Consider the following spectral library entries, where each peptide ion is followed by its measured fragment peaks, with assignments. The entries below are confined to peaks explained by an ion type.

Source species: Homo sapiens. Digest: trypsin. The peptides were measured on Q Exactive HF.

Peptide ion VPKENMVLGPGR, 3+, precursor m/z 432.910
  picco 102.0549 int. 52 immonium E
  picco 104.0534 int. 68 immonium M
  picco 165.1006 int. 46 y3++
  picco 169.1339 int. 68 a2
  picco 175.1189 int. 339 y1
  picco 197.1283 int. 80 b2
  picco 232.1417 int. 49 y2
  picco 329.1928 int. 226 y3
  picco 369.1879 int. 57 y4-NH3
  picco 386.2145 int. 594 y4
  picco 499.2995 int. 1000 y5
  picco 550.7946 int. 47 y10++
  picco 551.2868 int. 154 b5-NH3
  picco 598.3654 int. 89 y6
  picco 599.3224 int. 69 y11++
  picco 600.2789 int. 69 int. PKENM
  picco 682.3232 int. 55 b6-NH3
  picco 699.3507 int. 294 b6
  picco 972.4893 int. 81 y9
ID confidence: 99%

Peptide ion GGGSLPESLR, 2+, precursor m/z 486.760
  picco 102.0554 int. 36 immonium E
  picco 112.0875 int. 11 immonium R-NH3
  picco 115.0504 int. 63 b2
  picco 127.0499 int. 18 int. GS-H2O
  picco 145.0606 int. 19 int. GS
  picco 158.0927 int. 52 y1-NH3
  picco 172.0712 int. 42 b3
  picco 173.1288 int. 42 int. SL-CO
  picco 175.1192 int. 356 y1
  picco 183.1132 int. 56 int. SL-H2O
  picco 199.1079 int. 47 int. PE-CO
  picco 201.1233 int. 18 int. SL
  picco 202.0817 int. 12 int. GGS
  picco 227.1026 int. 14 int. PE
  picco 231.1086 int. 36 a4
  picco 241.0930 int. 147 b4-H2O
  picco 259.1037 int. 118 b4
  picco 271.1772 int. 114 y2-NH3
  picco 288.2018 int. 15 y2
  picco 301.1694 int. 173 y5++
  picco 314.1347 int. 23 int. PES
  picco 344.1942 int. 86 a5
  picco 354.1773 int. 65 b5-H2O
  picco 372.1867 int. 17 b5
  picco 375.2368 int. 100 y3
  picco 504.2750 int. 46 y4
  picco 583.3159 int. 14 y5-H2O
  picco 584.3042 int. 44 y5-NH3
  picco 601.3309 int. 1000 y5
  picco 714.4173 int. 89 y6
  picco 801.4477 int. 17 y7
  picco 858.4719 int. 14 y8
ID confidence: 99%

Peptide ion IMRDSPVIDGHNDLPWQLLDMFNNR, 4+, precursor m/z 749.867
  picco 101.0713 int. 126 immonium Q
  picco 110.0718 int. 55 immonium H
  picco 120.0810 int. 145 immonium F
  picco 159.0914 int. 136 immonium W
  picco 175.1190 int. 74 y1
  picco 211.1433 int. 30 int. LP
  picco 256.1448 int. 61 int. PW-CO
  picco 284.1386 int. 186 int. PW
  picco 403.2050 int. 73 y3
  picco 412.1976 int. 188 int. PWQ
  picco 550.2778 int. 224 y4
  picco 668.3229 int. 143 b12++
  picco 681.3130 int. 485 y5
  picco 716.8334 int. 61 b13-H2O++
  picco 717.3310 int. 120 b13-NH3++
  picco 725.8405 int. 1000 b13++
  picco 782.3834 int. 965 b14++
  picco 796.3423 int. 711 y6
  picco 799.4087 int. 65 b7
  picco 830.9083 int. 154 b15++
  picco 909.4276 int. 413 y7
  picco 912.4882 int. 68 b8
  picco 923.9461 int. 154 b16++
  picco 987.9688 int. 207 b17++
  picco 1022.5100 int. 281 y8
  picco 1027.5217 int. 141 b9
  picco 1563.7516 int. 62 b14
ID confidence: 99%